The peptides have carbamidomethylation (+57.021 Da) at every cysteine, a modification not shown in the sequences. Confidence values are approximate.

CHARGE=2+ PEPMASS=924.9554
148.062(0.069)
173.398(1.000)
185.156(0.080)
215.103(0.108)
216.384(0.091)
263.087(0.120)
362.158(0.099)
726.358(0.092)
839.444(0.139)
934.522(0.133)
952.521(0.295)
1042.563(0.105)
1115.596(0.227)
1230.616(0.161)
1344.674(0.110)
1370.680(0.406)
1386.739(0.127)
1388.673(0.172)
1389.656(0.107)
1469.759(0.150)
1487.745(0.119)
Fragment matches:
148.06 y1
215.10 internal-VD
263.09 y2
362.16 y3
726.36 b6
839.44 b7
934.52 b8-H2O
952.52 b8
1115.60 b9
1230.62 b10
1370.68 b12-H2O
1388.67 b12
1389.66 y12-H2O
1469.76 b13-H2O
1487.75 b13
Possible identities: {"EAQLFHILYDGTVVDE": "very strong"}
PTMs: none
Formula: C84H125N19O28
Monoisotopic mass: 1847.8941 Da
Mass error: +1.1 ppm
Cleavages seen: 9 of 15
Protein match: Proteasome subunit alpha 2 (prcA2, A0A0D8FY35)
Species: Ferrimicrobium acidiphilum
Measured neutral mass: 1847.896 Da
Specificity: one end was not made by the enzyme
Order taken from the database: E1-H6, G11-T12

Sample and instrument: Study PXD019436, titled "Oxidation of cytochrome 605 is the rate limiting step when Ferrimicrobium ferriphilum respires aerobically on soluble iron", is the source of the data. The sample derives from Ferrimicrobium acidiphilum DSM 19497. Digestion of the proteins employed trypsin. The spectra come from Orbitrap Fusion, and fragmentation was by HCD.